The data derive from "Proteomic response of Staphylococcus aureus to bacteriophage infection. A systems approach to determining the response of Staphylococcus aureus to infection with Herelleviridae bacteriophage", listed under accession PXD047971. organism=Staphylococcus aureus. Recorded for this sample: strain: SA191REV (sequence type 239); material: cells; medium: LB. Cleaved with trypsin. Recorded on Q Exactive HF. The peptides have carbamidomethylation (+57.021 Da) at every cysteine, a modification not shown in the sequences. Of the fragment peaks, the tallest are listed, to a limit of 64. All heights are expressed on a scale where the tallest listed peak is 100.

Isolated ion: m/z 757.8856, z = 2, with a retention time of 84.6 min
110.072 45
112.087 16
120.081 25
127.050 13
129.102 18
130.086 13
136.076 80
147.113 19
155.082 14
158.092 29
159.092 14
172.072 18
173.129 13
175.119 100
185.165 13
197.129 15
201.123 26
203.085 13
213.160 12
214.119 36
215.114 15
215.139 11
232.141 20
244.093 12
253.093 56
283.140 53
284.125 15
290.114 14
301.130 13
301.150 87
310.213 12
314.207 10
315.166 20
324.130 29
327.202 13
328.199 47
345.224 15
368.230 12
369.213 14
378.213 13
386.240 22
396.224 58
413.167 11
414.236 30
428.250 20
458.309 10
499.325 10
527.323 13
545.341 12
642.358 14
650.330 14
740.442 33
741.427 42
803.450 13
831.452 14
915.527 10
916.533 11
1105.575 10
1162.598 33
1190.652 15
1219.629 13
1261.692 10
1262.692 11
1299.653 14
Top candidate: GEPGEELDVSLELK
Assignment confidence: probable, 90%
Mass error: +3.6 ppm | Explained intensity: 6% | Cleavages seen: 4 of 13 | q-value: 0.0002 | Source protein: GTPase Obg (obg, Q99TK9) | Order not shown by the fragments: G1-P3, G4-E6, D8-L13
Annotation:
ion	m/z
y1	147.113
y1-H2O	129.102
b3	284.125
y7	803.450
y1-NH3	130.086
y8	916.533